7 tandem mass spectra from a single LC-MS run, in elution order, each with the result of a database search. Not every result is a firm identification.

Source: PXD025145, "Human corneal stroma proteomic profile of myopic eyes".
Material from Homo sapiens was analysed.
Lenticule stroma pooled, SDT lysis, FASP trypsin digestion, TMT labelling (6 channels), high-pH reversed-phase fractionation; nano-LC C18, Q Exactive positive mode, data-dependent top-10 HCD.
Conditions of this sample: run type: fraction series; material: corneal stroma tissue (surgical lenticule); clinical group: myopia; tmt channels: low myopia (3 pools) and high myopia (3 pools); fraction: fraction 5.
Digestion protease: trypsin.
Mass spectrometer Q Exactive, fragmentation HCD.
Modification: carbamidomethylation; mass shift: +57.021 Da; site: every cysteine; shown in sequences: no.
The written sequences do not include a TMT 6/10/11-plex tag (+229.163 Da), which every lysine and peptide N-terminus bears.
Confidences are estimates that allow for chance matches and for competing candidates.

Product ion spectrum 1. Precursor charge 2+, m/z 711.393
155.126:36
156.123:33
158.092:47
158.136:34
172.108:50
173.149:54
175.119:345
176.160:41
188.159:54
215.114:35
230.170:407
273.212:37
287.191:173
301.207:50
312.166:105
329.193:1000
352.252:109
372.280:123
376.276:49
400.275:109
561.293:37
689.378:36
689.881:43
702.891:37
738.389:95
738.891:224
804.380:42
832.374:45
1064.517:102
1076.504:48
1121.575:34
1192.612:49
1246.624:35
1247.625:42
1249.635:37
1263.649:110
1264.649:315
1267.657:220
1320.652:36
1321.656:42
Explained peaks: 230.17 [tag ion]; 273.21 [a(1)]; 301.21 [b(1)]; 376.28 [y(1)]; 561.29 [y(7)++]; 804.38 [a(5)]; 832.37 [b(5)]; 1121.58 [y(7)]
Candidates: {"AHENEITK + a sodium ion in place of a proton (+21.982 Da) (site open)": "30%"}

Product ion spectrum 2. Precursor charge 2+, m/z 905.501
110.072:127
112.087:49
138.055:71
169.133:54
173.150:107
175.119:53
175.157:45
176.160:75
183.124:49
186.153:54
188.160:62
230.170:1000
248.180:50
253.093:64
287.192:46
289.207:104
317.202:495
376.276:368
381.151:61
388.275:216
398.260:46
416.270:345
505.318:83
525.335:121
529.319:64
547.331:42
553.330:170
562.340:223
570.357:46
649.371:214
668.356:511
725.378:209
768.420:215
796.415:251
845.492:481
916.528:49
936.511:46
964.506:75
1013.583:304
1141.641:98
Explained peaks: 110.07 [imm H]; 230.17 [tag ion]; 253.09 [internal HN(deam)]; 289.21 [a(1)]; 317.20 [b(1)]; 376.28 [y(1)]; 381.15 [internal HN(deam)GA]; 388.28 [a(2)]; 398.26 [b(2)-H2O]; 416.27 [b(2)]; 505.32 [y(2)]; 525.34 [a(3)]; 553.33 [b(3)]; 562.34 [y(3)]; 649.37 [y(4)]; 668.36 [b(4)]; 725.38 [b(5)]; 768.42 [a(6)]; 796.42 [b(6)]; 845.49 [y(6)]; 916.53 [y(7)]; 936.51 [a(8)]; 964.51 [b(8)]; 1013.58 [y(8)]; 1141.64 [y(10)]
Candidates: {"SVHN(deam)GAPAPVSGEK with an M+1 precursor": "90%"}
Bond coverage: 12 of 13 | Protein's organism: Homo sapiens

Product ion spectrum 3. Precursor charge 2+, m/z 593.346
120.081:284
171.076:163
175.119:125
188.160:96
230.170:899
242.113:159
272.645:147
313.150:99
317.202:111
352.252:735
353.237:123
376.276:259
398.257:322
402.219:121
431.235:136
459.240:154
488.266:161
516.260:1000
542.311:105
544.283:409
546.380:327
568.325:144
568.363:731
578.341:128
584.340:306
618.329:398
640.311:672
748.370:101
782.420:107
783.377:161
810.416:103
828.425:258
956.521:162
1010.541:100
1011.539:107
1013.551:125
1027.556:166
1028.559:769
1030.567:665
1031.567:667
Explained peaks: 230.17 [tag ion]; 317.20 [b(1)]; 376.28 [y(1)]; 546.38 [y(3)]; 584.34 [prec-H2O++]; 640.31 [b(4)]; 782.42 [a(6)]; 810.42 [b(6)]
Candidates: {"SSVDAVK, carrying a sodium ion in place of a proton (+21.982 Da) at an undetermined site": "90%"}
Protein's organism: Homo sapiens

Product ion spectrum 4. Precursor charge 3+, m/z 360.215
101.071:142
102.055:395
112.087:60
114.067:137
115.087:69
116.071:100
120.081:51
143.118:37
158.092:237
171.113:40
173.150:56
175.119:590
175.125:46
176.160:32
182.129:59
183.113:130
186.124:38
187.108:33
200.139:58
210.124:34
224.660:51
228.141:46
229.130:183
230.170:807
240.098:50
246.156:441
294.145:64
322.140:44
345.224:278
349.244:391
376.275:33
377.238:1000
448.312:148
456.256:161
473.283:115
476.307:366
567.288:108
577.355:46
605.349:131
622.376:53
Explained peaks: 101.07 [imm Q]; 102.06 [imm E]; 112.09 [imm R-NH3]; 120.08 [imm F]; 143.12 [internal VA-CO]; 158.09 [y(1)-NH3]; 171.11 [internal VA]; 175.12 [y(1)]; 229.13 [y(2)-NH3]; 230.17 [tag ion]; 246.16 [y(2)]; 345.22 [y(3)]; 349.24 [a(1)]; 377.24 [b(1)]; 448.31 [a(2)]; 456.26 [y(4)-NH3]; 473.28 [y(4)]; 476.31 [b(2)]; 577.36 [a(3)]; 605.35 [b(3)]
Candidates: {"FVEQVAR with an M+1 precursor": "99%"}
Bond coverage: 6 of 6 | Protein's organism: Homo sapiens

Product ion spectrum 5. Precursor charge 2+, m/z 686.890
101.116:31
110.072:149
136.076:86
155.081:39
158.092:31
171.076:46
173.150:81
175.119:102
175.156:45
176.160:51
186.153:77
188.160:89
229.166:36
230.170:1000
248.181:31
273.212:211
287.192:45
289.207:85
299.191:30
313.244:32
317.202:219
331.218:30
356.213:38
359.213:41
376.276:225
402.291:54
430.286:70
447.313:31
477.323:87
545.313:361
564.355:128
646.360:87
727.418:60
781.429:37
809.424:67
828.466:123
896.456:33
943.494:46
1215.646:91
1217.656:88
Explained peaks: 136.08 [imm Y]; 230.17 [tag ion]; 289.21 [a(1)]; 317.20 [b(1)]; 376.28 [y(1)]; 402.29 [a(2)]; 430.29 [b(2)]; 477.32 [y(2)]; 545.31 [b(3)]; 564.36 [y(3)]; 646.36 [b(4)]; 727.42 [y(4)]; 781.43 [a(5)]; 809.42 [b(5)]; 828.47 [y(5)]; 896.46 [b(6)]; 943.49 [y(6)]
Candidates: {"SLDTYSTK": "99%"}
Bond coverage: 7 of 7 | Protein's organism: Homo sapiens

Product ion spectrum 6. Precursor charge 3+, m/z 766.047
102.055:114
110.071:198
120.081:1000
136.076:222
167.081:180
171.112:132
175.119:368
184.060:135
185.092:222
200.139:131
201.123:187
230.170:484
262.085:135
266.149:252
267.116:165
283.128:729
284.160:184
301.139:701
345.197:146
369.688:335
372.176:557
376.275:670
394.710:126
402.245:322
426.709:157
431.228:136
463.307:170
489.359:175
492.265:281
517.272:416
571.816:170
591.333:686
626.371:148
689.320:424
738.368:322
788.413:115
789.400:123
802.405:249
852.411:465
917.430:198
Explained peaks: 120.08 [imm F]; 171.11 [internal IG]; 175.12 [y(1)]; 201.12 [internal SL]; 230.17 [tag ion]; 262.09 [internal M(ox)N]; 345.20 [b(1)]; 402.25 [y(3)]; 492.27 [b(2)]; 517.27 [y(4)]; 591.33 [b(3)]; 689.32 [y(6)]; 738.37 [b(4)]; 788.41 [b(5)-CH4SO]; 802.41 [y(7)]; 852.41 [b(5)]; 917.43 [y(8)]
Candidates: {"DFVM(ox)NLVN(deam)SLDIGN(deam)DNIR": "90%"}
Bond coverage: 11 of 17 | Protein's organism: Homo sapiens

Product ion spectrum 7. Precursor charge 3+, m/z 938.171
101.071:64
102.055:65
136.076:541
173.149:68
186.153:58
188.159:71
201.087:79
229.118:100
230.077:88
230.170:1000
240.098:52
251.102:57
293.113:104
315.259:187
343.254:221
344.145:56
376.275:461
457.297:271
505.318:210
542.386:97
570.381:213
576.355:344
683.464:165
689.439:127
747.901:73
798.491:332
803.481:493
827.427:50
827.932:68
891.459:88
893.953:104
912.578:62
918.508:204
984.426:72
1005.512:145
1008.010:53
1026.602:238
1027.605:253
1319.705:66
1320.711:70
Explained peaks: 101.07 [imm Q]; 102.06 [imm E]; 136.08 [imm Y]; 201.09 [internal AE]; 229.12 [internal LD]; 230.08 [internal DN]; 230.17 [tag ion]; 315.26 [a(1)]; 343.25 [b(1)]; 344.15 [internal DLD]; 376.28 [y(1)]; 457.30 [b(2)]; 505.32 [y(2)]; 542.39 [a(3)]; 570.38 [b(3)]; 576.36 [y(3)]; 683.46 [b(4)]; 689.44 [y(4)]; 798.49 [b(5)]; 803.48 [y(5)]; 893.95 [y(13)++]; 918.51 [y(6)]; 1008.01 [y(15)++]; 1026.60 [b(7)]; 1027.61 [b(7) 13C]
Candidates: {"LNLLDLDYELAEQLDNIAEK + a sodium ion in place of a proton (+21.982 Da) (site open)": "90%"}
Protein's organism: Homo sapiens